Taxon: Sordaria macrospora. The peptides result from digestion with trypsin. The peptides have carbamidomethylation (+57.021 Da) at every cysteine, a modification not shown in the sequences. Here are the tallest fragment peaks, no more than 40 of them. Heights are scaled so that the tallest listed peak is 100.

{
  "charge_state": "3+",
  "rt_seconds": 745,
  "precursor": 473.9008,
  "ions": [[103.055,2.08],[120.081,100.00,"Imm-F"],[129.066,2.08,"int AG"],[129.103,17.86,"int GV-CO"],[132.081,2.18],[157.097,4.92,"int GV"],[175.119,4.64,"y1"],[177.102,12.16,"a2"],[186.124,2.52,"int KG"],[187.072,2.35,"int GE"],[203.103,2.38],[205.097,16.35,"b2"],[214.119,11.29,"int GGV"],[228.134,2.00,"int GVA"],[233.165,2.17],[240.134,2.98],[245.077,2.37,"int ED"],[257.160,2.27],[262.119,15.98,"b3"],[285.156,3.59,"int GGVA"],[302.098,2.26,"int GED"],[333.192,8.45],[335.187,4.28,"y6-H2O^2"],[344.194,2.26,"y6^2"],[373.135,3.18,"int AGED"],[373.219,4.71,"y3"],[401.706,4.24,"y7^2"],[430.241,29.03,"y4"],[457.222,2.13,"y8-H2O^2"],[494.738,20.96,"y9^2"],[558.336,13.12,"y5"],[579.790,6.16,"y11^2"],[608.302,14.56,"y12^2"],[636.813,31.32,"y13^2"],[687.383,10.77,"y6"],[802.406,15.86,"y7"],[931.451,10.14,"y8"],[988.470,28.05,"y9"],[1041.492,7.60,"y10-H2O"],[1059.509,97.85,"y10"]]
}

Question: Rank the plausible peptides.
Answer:
#1 FGGVAGEDEKGPTR, probability 99%

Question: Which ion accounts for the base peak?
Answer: The peak at m/z 120.081 is Imm-F: the immonium ion of phenylalanine.

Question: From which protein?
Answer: Uncharacterized protein (SMACR_05937, A0A8S8ZE80), residues 99 to 112.

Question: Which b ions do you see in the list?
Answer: b2 and b3.